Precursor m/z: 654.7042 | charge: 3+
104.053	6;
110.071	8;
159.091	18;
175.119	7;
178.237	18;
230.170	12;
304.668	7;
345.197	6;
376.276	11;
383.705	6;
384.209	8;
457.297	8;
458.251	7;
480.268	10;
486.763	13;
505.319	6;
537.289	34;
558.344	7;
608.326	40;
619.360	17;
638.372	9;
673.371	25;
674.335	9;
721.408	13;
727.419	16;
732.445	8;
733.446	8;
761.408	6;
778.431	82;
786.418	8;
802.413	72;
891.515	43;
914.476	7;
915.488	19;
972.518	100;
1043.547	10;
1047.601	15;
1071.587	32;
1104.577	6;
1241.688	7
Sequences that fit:
1) [+229.1629]-NITDELGVLGIAGPHAR [0.99]
Formula: C83[13C]4H145N24[15N]O26
Calculated mass: 1961.0897 Da
Error: +0.5 ppm
Matched intensity: 71%
Species: Felis catus
Order taken from the database: N1-I2, P14-A16
Explained peaks:
104.053	6 <n/a>;
110.071	8 <imm(H)>;
159.091	18 <n/a>;
175.119	7 <y1>;
178.237	18 <n/a>;
230.170	12 <tag ion>;
304.668	7 <y6 2+>;
345.197	6 <n/a>;
376.276	11 <n/a>;
383.705	6 <n/a>;
384.209	8 <n/a>;
457.297	8 <b2>;
458.251	7 <n/a>;
480.268	10 <y4>;
486.763	13 <n/a>;
505.319	6 <n/a>;
537.289	34 <y5>;
558.344	7 <b3>;
608.326	40 <y6>;
619.360	17 <n/a>;
638.372	9 <n/a>;
673.371	25 <b4>;
674.335	9 <n/a>;
721.408	13 <y7>;
727.419	16 <n/a>;
732.445	8 <n/a>;
733.446	8 <n/a>;
761.408	6 <y8-NH3>;
778.431	82 <y8>;
786.418	8 <n/a>;
802.413	72 <b5>;
891.515	43 <y9>;
914.476	7 <n/a>;
915.488	19 <n/a>;
972.518	100 <b7>;
1043.547	10 <n/a>;
1047.601	15 <y11>;
1071.587	32 <b8>;
1104.577	6 <n/a>;
1241.688	7 <b10>
Likely also present: [+229.1629]-EANELQQWINEK[+229.1629] (3+), giving y1 376.276, y2 505.319, y3 619.360, y4 732.445, b5 786.418, b6 914.476

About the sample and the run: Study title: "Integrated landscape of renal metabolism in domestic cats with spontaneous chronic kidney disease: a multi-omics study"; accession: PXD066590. The sample analysed here came from Felis catus. Conditions of this sample: material: kidney medulla. Peptides were produced with trypsin as the protease. The instrument was Orbitrap Fusion Lumos.